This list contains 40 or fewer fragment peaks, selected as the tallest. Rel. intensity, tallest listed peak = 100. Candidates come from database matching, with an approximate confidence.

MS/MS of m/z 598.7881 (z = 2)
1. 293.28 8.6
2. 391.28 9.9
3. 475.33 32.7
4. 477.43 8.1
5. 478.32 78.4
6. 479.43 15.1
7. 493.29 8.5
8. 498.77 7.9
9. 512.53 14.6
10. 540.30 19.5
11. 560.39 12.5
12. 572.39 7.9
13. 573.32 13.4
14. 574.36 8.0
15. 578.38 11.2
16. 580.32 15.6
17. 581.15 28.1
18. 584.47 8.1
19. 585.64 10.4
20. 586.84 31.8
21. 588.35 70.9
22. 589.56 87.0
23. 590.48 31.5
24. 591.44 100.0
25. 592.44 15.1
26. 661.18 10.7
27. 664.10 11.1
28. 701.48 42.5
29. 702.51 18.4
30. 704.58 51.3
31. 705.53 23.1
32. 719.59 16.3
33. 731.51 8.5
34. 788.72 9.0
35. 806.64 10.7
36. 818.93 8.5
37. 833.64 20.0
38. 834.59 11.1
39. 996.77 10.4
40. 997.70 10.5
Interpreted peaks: 391.28 [y(3)], 478.32 [y(4)], 591.44 [y(5)], 704.58 [y(6)], 833.64 [y(7)], 996.77 [y(8)], 498.77 [y(8)^2+], 493.29 [b(4)], 719.59 [b(6)], 806.64 [b(7)], 475.33 [b(4)-H2O], 588.35 [b(5)-H2O], 701.48 [b(6)-H2O], 589.56 [precursor-H2O^2+], 479.43 [y(4) iso1], 592.44 [y(5) iso1], 702.51 [b(6)-H2O iso1], 705.53 [y(6) iso1], 834.59 [y(7) iso1]
Best candidate: EAYEILSDEK (prob. 99%)
Molecular formula: C52H81N11O21
Precursor error: +0.7 ppm
Bond coverage: 6 of 9
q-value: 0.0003
Order not shown by the fragments: E1-A2, D8-K10

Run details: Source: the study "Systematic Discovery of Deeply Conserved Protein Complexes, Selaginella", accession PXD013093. The sample was prepared from Selaginella moellendorffii. Experimental condition: run type: fraction series; material: green tissue; extract: native protein extract, size exclusion chromatography; fraction: SEC fraction 04. Enzyme: trypsin. The mass spectrometer was Orbitrap Fusion Lumos. Fragment masses are of low resolution, good to about 0.5 m/z.